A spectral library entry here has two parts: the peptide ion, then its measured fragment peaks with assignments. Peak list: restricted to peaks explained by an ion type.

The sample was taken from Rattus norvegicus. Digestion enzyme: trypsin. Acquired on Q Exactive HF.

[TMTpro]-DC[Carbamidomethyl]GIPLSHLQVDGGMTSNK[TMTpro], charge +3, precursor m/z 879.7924
    mz:2637.358, ab:212, ann:parent
    mz:1887.992, ab:133, ann:y15
    mz:1753.886, ab:112, ann:b14
    mz:1639.843, ab:165, ann:b12
    mz:1590.824, ab:78, ann:y12
    mz:1524.816, ab:101, ann:b11
    mz:1453.765, ab:84, ann:y11
    mz:1425.748, ab:398, ann:b10
    mz:1397.753, ab:61, ann:a10
    mz:1340.681, ab:173, ann:y10
    mz:1323.656, ab:103, ann:y10-NH3
    mz:1297.690, ab:298, ann:b9
    mz:1212.622, ab:201, ann:y9
    mz:1184.605, ab:410, ann:b8
    mz:1166.595, ab:293, ann:b8-H2O
    mz:1156.610, ab:162, ann:a8
    mz:1113.553, ab:326, ann:y8
    mz:1047.546, ab:388, ann:b7
    mz:998.526, ab:304, ann:y7
    mz:960.514, ab:252, ann:b6
    mz:941.505, ab:85, ann:y6
    mz:884.482, ab:78, ann:y5
    mz:847.430, ab:58, ann:b5
    mz:753.443, ab:189, ann:y4
    mz:750.377, ab:999, ann:b4
    mz:722.383, ab:232, ann:a4
    mz:652.395, ab:175, ann:y3
    mz:637.293, ab:201, ann:b3
    mz:565.364, ab:94, ann:y2
    mz:451.320, ab:118, ann:y1
    mz:420.241, ab:84, ann:b1
    mz:298.176, ab:79, ann:internal-PLS
    mz:280.165, ab:58, ann:internal-PLS-H2O
    mz:110.071, ab:456, ann:H immonium
Chance of being right: 98%

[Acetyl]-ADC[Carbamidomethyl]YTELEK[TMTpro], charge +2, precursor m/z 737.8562
    mz:1086.600, ab:85, ann:y6
    mz:923.536, ab:455, ann:y5
    mz:905.526, ab:48, ann:y5-H2O
    mz:822.489, ab:368, ann:y4
    mz:804.478, ab:116, ann:y4-H2O
    mz:764.254, ab:88, ann:b6-H2O
    mz:693.446, ab:741, ann:y3
    mz:653.223, ab:93, ann:b5
    mz:635.213, ab:287, ann:b5-H2O
    mz:580.362, ab:999, ann:y2
    mz:552.176, ab:62, ann:b4
    mz:451.320, ab:919, ann:y1
    mz:425.149, ab:62, ann:internal-C[Carbamidomethyl]YT
    mz:407.138, ab:208, ann:internal-C[Carbamidomethyl]YT-H2O
    mz:389.112, ab:359, ann:b3
    mz:361.117, ab:41, ann:a3
    mz:324.101, ab:44, ann:internal-C[Carbamidomethyl]Y
    mz:305.214, ab:86, ann:intact tag
    mz:296.106, ab:78, ann:internal-C[Carbamidomethyl]Y-CO
    mz:276.065, ab:314, ann:internal-DC[Carbamidomethyl]
    mz:265.118, ab:88, ann:internal-YT
    mz:248.070, ab:45, ann:internal-DC[Carbamidomethyl]-CO
    mz:247.107, ab:54, ann:internal-YT-H2O
    mz:231.097, ab:52, ann:internal-TE
    mz:229.082, ab:256, ann:b2
    mz:136.076, ab:381, ann:Y immonium
    mz:114.055, ab:88, ann:b1
Chance of being right: 99%

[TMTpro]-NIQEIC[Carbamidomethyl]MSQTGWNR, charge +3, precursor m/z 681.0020
    mz:1139.473, ab:590, ann:y9
    mz:979.440, ab:348, ann:y8
    mz:902.528, ab:274, ann:b5
    mz:848.401, ab:532, ann:y7
    mz:789.443, ab:999, ann:b4
    mz:761.373, ab:166, ann:y6
    mz:743.352, ab:387, ann:y6-H2O
    mz:660.401, ab:661, ann:b3
    mz:633.311, ab:282, ann:y5
    mz:532.342, ab:442, ann:b2
    mz:532.264, ab:179, ann:y4
    mz:419.258, ab:484, ann:b1
    mz:305.215, ab:168, ann:intact tag
    mz:175.119, ab:264, ann:y1
Chance of being right: 99%